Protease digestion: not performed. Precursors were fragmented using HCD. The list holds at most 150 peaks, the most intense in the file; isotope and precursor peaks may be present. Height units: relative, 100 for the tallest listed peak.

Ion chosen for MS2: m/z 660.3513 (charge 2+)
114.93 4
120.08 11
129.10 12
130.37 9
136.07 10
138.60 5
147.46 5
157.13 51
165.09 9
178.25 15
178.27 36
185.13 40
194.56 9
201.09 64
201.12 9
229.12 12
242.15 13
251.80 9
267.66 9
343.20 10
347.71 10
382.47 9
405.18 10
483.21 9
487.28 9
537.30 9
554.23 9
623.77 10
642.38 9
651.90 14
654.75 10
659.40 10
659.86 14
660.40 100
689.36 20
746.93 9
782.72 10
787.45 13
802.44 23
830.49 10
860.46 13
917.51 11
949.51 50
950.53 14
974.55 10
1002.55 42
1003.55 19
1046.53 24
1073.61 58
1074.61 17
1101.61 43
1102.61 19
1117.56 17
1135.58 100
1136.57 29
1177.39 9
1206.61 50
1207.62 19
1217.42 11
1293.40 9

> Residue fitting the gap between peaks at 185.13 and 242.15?
The spacing comes out at 57.02. That corresponds to glycine (G), residue mass 57.02.

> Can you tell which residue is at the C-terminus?
That is alanine (A).

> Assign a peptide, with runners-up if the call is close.
LAGEFIRASGVEA, probability 99%

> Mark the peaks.
689.36 y7, 802.44 y8, 949.51 y9, 1135.58 y11, 1206.61 y12, 185.13 b2, 242.15 b3, 787.45 b7, 1002.55 b10, 1101.61 b11, 201.09 y2-H2O, 1117.56 y11-H2O, 157.13 a2, 974.55 a10, 1073.61 a11, 201.12 int. VE-CO, 229.12 int. VE, 405.18 int. AGEF, 120.08 imm F, 1003.55 b10 iso1, 1074.61 a11 iso1, 1102.61 b11 iso1, 1136.57 y11 iso1